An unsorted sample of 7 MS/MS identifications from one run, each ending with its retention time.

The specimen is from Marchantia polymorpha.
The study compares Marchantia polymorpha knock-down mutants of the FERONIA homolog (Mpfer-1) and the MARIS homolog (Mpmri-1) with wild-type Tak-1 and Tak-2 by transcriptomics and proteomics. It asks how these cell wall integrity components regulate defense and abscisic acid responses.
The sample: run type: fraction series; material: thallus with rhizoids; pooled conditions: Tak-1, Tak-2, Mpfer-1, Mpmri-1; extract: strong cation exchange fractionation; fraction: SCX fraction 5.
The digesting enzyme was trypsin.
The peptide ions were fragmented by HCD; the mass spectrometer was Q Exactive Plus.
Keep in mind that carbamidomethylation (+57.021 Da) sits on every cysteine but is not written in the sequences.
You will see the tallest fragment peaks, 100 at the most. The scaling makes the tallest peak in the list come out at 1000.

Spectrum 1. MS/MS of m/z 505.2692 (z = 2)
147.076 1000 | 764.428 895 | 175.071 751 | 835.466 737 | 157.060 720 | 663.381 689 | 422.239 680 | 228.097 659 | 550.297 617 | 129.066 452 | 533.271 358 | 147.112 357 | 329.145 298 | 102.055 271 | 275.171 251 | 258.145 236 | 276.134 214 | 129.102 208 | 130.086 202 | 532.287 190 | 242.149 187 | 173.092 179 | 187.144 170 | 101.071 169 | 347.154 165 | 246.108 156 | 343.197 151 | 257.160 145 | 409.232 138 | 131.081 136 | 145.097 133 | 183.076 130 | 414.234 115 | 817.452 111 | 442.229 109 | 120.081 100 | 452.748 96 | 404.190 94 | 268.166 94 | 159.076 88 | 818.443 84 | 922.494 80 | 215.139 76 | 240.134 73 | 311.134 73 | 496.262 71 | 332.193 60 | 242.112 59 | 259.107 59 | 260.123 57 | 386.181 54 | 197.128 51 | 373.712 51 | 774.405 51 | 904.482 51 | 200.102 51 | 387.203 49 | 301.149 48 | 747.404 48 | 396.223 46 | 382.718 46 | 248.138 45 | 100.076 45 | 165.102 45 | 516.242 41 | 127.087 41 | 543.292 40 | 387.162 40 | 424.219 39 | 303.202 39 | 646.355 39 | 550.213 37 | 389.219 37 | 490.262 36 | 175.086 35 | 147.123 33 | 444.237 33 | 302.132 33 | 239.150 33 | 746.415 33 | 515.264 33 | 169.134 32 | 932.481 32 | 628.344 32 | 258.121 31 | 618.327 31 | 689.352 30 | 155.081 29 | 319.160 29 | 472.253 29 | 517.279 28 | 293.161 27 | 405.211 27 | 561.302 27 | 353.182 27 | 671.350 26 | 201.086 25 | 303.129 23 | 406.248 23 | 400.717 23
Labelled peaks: y1 +K (147.112) | y2 +Q (275.171) | y3 +F (422.239) | y4 +Q (550.297) | y5 +I (663.381) | y5^2+ (332.193) | y6 +T (764.428) | y6^2+ (382.718) | y7 +A (835.466) | y8 +S (922.494) | b2 +SS (175.071) | b3 +A (246.108) | b4 +T (347.154) | y1-18 (129.102) | y1-17 (130.086) | y2-18 (257.160) | y2-17 (258.145) | y3-17 (405.211) | y4-18 (532.287) | y4-17 (533.271) | y5-17 (646.355) | y6-18 (746.415) | y6-17 (747.404) | y6-18^2+ (373.712) | y7-18 (817.452) | y7-17 (818.443) | y7-18^2+ (409.232) | y8-18 (904.482) | y8-18^2+ (452.748) | b2-18 (157.060) | b3-18 (228.097) | b4-18 (329.145) | b5-18 (442.229) | a2 (147.076) | a4 (319.160) | parent-18^2+ (496.262) | SA-28 internal (131.081) | AT-28 internal (145.097) | AT-18 internal (155.081) | SA internal (159.076) | AT internal (173.092) | TI-28 internal (187.144) | TI-18 internal (197.128) | TI internal (215.139) | SAT-18 internal (242.112) | IQ internal (242.149) | QF-28 internal (248.138) | SAT internal (260.123) | QF internal (276.134) | TIQ internal (343.197) | IQF internal (389.219) | QFQ internal (404.190) | ATIQ internal (414.234) | TIQF internal (490.262) | IQFQ internal (517.279) | Q immonium (101.071) | F immonium (120.081)
Top hit: SSATIQFQK
Assignment confidence: 99%
RT: 34.5 min

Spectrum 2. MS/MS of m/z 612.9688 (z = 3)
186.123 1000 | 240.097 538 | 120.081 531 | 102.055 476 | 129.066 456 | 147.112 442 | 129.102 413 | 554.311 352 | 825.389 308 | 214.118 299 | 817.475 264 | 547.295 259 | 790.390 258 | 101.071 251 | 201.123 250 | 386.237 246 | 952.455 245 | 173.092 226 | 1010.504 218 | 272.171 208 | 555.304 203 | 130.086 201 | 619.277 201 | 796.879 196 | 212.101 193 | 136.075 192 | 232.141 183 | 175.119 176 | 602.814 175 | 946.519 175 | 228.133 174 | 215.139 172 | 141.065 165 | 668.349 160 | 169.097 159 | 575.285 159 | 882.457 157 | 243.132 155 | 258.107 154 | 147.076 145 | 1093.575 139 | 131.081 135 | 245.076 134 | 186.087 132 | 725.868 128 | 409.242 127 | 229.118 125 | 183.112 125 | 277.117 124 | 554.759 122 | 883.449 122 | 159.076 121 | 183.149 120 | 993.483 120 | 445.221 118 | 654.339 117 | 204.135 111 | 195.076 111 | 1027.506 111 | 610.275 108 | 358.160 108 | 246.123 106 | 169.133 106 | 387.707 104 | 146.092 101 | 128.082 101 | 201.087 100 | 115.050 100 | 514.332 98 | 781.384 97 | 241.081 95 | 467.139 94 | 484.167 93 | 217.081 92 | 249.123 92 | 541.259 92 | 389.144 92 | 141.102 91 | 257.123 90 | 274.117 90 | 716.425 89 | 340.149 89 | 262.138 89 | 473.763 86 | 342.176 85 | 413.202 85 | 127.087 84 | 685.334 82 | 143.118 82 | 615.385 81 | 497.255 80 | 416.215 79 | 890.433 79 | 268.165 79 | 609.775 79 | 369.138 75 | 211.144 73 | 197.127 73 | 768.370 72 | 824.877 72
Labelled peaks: y1 +K (147.112) | y4 +PAA (386.237) | y5 +K (514.332) | y6 +T (615.385) | y7 +T (716.425) | y8 +T (817.475) | y8^2+ (409.242) | y9 +E (946.519) | y9^2+ (473.763) | y10 +F (1093.575) | y10^2+ (547.295) | y12^2+ +LE (668.349) | y13^2+ +D (725.868) | y14^2+ +E (790.390) | b2 +EQ (258.107) | y1-18 (129.102) | y1-17 (130.086) | y2-17 (201.123) | y11-18^2+ (602.814) | y14-18^2+ (781.384) | b2-18 (240.097) | b2-17 (241.081) | b3-18 (369.138) | b4-18 (484.167) | a1 (102.055) | EDL-18 internal (340.149) | EDL internal (358.160) | Q immonium (101.071) | F immonium (120.081)
Top hit: EQEDLEFETTTKPAAK
Assignment confidence: 99%
RT: 46.2 min

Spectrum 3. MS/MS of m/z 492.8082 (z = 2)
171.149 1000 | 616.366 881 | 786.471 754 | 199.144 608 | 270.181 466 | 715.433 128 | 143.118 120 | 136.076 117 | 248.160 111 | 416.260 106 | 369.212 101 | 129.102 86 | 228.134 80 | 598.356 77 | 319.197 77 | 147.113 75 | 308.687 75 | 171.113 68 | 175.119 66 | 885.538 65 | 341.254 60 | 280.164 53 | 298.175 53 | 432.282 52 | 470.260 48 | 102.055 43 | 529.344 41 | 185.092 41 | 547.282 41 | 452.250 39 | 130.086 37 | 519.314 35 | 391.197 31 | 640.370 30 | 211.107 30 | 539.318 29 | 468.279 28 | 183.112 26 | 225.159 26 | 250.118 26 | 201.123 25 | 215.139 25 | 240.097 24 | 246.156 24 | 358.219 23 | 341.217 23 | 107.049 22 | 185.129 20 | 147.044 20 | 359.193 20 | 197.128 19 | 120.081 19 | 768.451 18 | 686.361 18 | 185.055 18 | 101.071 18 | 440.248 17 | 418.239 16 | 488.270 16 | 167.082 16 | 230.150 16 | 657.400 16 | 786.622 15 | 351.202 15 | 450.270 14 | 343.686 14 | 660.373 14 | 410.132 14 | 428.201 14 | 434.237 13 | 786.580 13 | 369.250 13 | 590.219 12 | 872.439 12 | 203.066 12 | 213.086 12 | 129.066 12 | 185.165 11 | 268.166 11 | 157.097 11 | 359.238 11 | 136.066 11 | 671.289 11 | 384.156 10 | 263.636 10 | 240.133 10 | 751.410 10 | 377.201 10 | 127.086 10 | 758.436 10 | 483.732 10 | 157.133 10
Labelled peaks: y1 +K (147.113) | y2 +T (248.160) | y3 +A (319.197) | y4 +L (432.282) | y5 +S (519.314) | y6 +P (616.366) | y6^2+ (308.687) | y7 +V (715.433) | y7^2+ (358.219) | y8 +A (786.471) | y9 +V (885.538) | b2 +VV (199.144) | b3 +A (270.181) | b4 +V (369.250) | y1-18 (129.102) | y1-17 (130.086) | y2-18 (230.150) | y6-18 (598.356) | a2 (171.149) | a4 (341.254) | VA-28 internal (143.118) | PS-28 internal (157.097) | LA-28 internal (157.133) | PS-18 internal (167.082) | VA internal (171.113) | SL-18 internal (183.112) | PS internal (185.092) | LA internal (185.129) | VP internal (197.128) | SL internal (201.123) | AVP internal (268.166) | PSL-18 internal (280.164) | PSL internal (298.175) | PSLA internal (369.212) | PSLAT internal (470.260)
Top hit: VVAVPSLATK
Assignment confidence: 99%
Another precursor seems to contribute: VENCSVEQLGIAR, 3+, precursor 492.25. Ions: y1 (175.119) | y2 (246.156) | y3 (359.238) | y4 (416.260) | y5 (529.344) | b5 (590.219) | y6 (657.400)
RT: 56.3 min

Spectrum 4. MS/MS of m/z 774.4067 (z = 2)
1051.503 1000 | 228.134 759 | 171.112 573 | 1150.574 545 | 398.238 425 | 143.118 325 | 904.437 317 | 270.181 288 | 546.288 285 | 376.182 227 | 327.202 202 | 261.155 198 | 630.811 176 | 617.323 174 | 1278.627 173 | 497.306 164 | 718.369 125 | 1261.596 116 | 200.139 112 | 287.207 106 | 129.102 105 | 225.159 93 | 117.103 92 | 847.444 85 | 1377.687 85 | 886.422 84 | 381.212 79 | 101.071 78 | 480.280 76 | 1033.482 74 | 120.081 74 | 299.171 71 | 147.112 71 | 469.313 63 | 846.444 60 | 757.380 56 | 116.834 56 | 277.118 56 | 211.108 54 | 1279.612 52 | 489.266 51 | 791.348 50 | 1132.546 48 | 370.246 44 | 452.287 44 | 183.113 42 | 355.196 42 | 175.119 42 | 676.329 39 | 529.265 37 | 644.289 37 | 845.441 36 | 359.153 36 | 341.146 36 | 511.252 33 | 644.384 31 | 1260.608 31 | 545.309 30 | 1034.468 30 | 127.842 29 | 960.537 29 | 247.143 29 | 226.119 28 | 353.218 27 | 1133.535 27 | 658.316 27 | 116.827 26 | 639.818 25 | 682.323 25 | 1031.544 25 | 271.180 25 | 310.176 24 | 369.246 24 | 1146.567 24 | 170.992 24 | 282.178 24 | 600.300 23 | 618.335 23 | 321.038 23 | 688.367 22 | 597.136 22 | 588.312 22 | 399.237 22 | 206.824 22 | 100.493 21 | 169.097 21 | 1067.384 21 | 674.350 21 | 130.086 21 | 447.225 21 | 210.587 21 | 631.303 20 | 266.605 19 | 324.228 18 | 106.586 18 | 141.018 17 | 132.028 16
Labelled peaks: y1 +K (147.112) | y2 +N (261.155) | y3 +D (376.182) | y4 +I (489.266) | y5 +G (546.288) | y6 +A (617.323) | y7 +T (718.369) | y9 +EG (904.437) | y10 +F (1051.503) | y11 +V (1150.574) | y12 +Q (1278.627) | y12^2+ (639.818) | y13 +V (1377.687) | b2 +AV (171.112) | b3 +V (270.181) | b4 +Q (398.238) | b5 +V (497.306) | y1-18 (129.102) | y1-17 (130.086) | y3-17 (359.153) | y5-17 (529.265) | y6-17 (600.300) | y8-18 (757.380) | y9-18 (886.422) | y10-17 (1034.468) | y11-17 (1133.535) | y12-18 (1260.608) | y12-17 (1261.596) | y12-18^2+ (630.811) | y12-17^2+ (631.303) | b4-17 (381.212) | b5-17 (480.280) | a2 (143.118) | a4 (370.246) | a5 (469.313) | VQ-28 internal (200.139) | VQ internal (228.134) | VF internal (247.143) | FE internal (277.118) | VVQ internal (327.202) | Q immonium (101.071) | F immonium (120.081)
Top hit: AVVQVFEGTAGIDNK
Assignment confidence: 99%
RT: 74.1 min

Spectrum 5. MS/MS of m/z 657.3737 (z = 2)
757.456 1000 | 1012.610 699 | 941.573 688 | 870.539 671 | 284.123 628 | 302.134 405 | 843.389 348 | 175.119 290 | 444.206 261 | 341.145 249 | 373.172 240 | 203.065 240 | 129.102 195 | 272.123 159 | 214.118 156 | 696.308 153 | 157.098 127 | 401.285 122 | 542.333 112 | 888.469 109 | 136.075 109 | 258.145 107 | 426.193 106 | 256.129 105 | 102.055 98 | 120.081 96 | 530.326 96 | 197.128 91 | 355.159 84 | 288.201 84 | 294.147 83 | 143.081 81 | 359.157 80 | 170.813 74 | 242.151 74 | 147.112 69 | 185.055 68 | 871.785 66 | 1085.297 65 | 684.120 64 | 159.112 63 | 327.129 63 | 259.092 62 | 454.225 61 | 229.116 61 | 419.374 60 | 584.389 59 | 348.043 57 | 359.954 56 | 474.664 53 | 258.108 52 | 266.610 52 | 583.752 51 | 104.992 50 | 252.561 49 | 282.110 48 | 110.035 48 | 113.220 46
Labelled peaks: y1 +R (175.119) | y2 +L (288.201) | y3 +I (401.285) | y4 +E (530.326) | y6 +VQ (757.456) | y7 +I (870.539) | y8 +A (941.573) | y9 +A (1012.610) | b2 +DS (203.065) | b3 +V (302.134) | b4 +A (373.172) | b5 +A (444.206) | b2-18 (185.055) | b3-18 (284.123) | b4-18 (355.159) | b5-18 (426.193) | AA internal (143.081) | VAA internal (242.151) | QE internal (258.108) | SVA internal (258.145) | E immonium (102.055)
Top hit: DSVAAIVQEILR
Assignment confidence: 99%
RT: 98.1 min

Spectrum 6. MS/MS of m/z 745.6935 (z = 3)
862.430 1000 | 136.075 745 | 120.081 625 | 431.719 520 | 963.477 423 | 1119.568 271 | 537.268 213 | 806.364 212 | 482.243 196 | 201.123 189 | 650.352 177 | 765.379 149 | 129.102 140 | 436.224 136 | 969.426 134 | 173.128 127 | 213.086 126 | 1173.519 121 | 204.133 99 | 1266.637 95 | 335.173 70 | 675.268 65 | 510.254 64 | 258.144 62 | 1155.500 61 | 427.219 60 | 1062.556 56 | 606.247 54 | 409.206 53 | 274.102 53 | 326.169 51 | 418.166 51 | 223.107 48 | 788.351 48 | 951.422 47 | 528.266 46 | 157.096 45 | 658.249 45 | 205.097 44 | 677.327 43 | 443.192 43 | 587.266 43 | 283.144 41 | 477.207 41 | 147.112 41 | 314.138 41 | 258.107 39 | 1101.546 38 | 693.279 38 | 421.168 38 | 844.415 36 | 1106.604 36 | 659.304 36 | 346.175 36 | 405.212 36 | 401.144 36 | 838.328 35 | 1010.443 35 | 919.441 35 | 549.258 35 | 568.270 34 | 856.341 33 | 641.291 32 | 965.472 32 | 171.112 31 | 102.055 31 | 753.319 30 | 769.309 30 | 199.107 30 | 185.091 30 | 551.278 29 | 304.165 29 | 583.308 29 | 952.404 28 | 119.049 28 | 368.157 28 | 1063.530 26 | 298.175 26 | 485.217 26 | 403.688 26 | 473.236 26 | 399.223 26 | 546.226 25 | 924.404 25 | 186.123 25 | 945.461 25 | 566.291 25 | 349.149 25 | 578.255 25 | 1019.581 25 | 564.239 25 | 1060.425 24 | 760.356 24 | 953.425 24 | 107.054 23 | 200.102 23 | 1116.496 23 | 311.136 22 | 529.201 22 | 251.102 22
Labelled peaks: y1 +K (147.112) | y2 +G (204.133) | y3 +M (335.173) | y4 +T (436.224) | y5 +T (537.268) | y6 +I (650.352) | y7 +D (765.379) | y8 +P (862.430) | y8^2+ (431.719) | y9 +T (963.477) | y9^2+ (482.243) | y11 +GV (1119.568) | y12 +F (1266.637) | b2 +IS (201.123) | b7 (677.327) | b8 +E (806.364) | b9 +Y (969.426) | b10 +F (1116.496) | b11 +G (1173.519) | y1-18 (129.102) | y2-18 (186.123) | y8-18 (844.415) | y9-18 (945.461) | y9-18^2+ (473.236) | y11-18^2+ (551.278) | b3-18 (346.175) | b8-18 (788.351) | b9-18 (951.422) | b9-17 (952.404) | b11-18 (1155.500) | a2 (173.128) | GV internal (157.096) | TP-28 internal (171.112) | PD-28 internal (185.091) | TP internal (199.107) | AQ internal (200.102) | FG internal (205.097) | PD internal (213.086) | SY-28 internal (223.107) | SY internal (251.102) | QE internal (258.107) | GVT internal (258.144) | YF-28 internal (283.144) | VTP internal (298.175) | FGV internal (304.165) | YF internal (311.136) | PDI internal (326.169) | YGGA internal (349.149) | YFG internal (368.157) | FGVT internal (405.212) | QEY internal (421.168) | TPDI internal (427.219) | PDITT internal (528.266) | PDITTM internal (659.304) | E immonium (102.055) | F immonium (120.081) | Y immonium (136.075)
Top hit: ISYGGAQEYFGVTPDITTMGK
Assignment confidence: 99%
RT: 85.3 min

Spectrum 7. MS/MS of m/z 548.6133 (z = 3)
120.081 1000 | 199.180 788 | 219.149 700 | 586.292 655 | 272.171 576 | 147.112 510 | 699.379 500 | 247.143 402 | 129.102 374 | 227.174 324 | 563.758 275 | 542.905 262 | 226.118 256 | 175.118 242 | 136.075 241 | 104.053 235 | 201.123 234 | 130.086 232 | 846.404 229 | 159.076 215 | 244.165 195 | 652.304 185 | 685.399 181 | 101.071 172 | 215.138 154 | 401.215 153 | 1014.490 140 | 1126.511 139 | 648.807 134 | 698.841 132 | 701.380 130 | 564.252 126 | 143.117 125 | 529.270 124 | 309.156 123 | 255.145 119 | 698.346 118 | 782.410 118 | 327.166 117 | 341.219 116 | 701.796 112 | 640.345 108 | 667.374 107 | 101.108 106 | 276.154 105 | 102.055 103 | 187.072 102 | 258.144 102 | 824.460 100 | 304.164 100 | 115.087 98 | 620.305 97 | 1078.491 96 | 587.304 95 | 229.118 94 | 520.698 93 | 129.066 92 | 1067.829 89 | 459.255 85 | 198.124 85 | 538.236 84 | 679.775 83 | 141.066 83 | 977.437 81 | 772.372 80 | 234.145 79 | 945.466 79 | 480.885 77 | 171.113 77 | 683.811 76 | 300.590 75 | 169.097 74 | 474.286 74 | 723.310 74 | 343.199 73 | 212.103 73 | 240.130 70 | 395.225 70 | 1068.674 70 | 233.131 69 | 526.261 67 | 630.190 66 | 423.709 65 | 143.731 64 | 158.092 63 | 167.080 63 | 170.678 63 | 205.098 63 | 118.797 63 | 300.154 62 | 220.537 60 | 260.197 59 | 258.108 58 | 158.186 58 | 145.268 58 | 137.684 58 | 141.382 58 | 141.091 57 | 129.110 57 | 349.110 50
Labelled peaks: y1 +R (175.118) | y2 +P (272.171) | y3 +E (401.215) | y4 +Q (529.270) | y5 +G (586.292) | y6 +L (699.379) | y7 +M[Oxidation] (846.404) | y7^2+ (423.709) | y8 +M (977.437) | y9 +T (1078.491) | y11^2+ +PQ (652.304) | b2 +LI (227.174) | b3 +N (341.219) | b6 +PQT (667.374) | b8 +MM[Oxidation] (945.466) | y1-17 (158.092) | y2-17 (255.145) | y7-64 (782.410) | y11-64^2+ (620.305) | a2 (199.180) | PQT-18 internal (309.156) | PQT internal (327.166) | Q immonium (101.071) | E immonium (102.055) | M immonium (104.053)
Top hit: LINPQTMM[Oxidation]LGQEPR
Assignment confidence: 98%
RT: 72.4 min